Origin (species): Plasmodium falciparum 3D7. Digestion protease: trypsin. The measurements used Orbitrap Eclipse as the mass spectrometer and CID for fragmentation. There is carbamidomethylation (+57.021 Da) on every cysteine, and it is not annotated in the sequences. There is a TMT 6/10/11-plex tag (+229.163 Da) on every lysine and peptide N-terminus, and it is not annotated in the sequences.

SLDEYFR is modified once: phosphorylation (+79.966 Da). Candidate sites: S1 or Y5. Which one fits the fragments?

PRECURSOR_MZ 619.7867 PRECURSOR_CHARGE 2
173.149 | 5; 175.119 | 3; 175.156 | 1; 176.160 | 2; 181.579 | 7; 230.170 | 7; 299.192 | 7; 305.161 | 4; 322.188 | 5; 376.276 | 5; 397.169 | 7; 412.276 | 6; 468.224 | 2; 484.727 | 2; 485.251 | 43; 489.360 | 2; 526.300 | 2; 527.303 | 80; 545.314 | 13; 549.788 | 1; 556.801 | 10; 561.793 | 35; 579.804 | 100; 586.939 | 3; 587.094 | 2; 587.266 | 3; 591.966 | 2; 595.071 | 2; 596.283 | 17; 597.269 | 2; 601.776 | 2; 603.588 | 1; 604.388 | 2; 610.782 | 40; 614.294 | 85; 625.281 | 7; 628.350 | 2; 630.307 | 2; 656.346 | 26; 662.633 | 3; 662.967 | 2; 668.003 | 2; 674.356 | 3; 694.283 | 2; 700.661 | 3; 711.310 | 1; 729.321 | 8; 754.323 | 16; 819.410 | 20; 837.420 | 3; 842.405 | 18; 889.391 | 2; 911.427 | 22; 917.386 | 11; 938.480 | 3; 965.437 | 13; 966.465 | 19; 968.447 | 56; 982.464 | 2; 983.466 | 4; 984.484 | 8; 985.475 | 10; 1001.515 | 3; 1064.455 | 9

So it is S1: S[+79.9663]LDEYFR. The signal assigned to y3 at 485.251, y4 at 614.294 and y6 at 842.405 is compatible with S1 and not with Y5.

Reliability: 99%
Peak identities:
y1: 175.119
cleaved tag: 230.170
y2-17: 305.161
y2: 322.188
b1: 397.169
b2-98: 412.276
y3-17: 468.224
y3: 485.251
b3-98: 527.303
y4-18: 596.283
y4-17: 597.269
precursor-18^2+: 610.782
y4: 614.294
b3: 625.281
b4-98: 656.346
y5-18: 711.310
y5: 729.321
b4: 754.323
b5-98: 819.410
y6: 842.405
a5: 889.391
b5: 917.386
b6: 1064.455